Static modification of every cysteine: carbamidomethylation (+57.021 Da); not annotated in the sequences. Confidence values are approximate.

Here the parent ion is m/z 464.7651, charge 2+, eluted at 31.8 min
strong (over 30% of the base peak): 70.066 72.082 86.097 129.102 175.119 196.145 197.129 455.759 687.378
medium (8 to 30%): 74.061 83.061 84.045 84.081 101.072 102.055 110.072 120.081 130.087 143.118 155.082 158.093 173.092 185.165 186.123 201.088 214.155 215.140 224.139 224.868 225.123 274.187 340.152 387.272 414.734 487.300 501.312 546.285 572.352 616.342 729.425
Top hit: QLDANLVR
How sure: very strong, 99%
Formula: C39H69N13O13
Calculated monoisotopic mass: 927.5138 Da
Matched intensity: 52%
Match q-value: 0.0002
Source protein: Cupin domain-containing protein (OGH68_29275, A0ABY6IE49)
Position in protein: 36-43
Organism: Streptomyces peucetius
Observed mass: 927.516 Da
Order not fixed by the main ion series: Q1-L2
Peaks accounted for:
immonium V	72.082
immonium Q-NH3	84.045
immonium L/I	86.097
a1	101.072
y1-NH3	158.093
y1	175.119
a2	214.155
b2-H2O	224.139
b2-NH3	225.123
y2	274.187
b3-NH3	340.152
y3	387.272
parent-H2O++	455.759
y4	501.312
y5	572.352
y6	687.378

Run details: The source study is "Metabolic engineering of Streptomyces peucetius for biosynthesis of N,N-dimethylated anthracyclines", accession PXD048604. The sample was sourced from Streptomyces peucetius subsp. caesius. Protease for the digest: trypsin. Peptides were fragmented with HCD and the spectra were recorded on Q Exactive HF.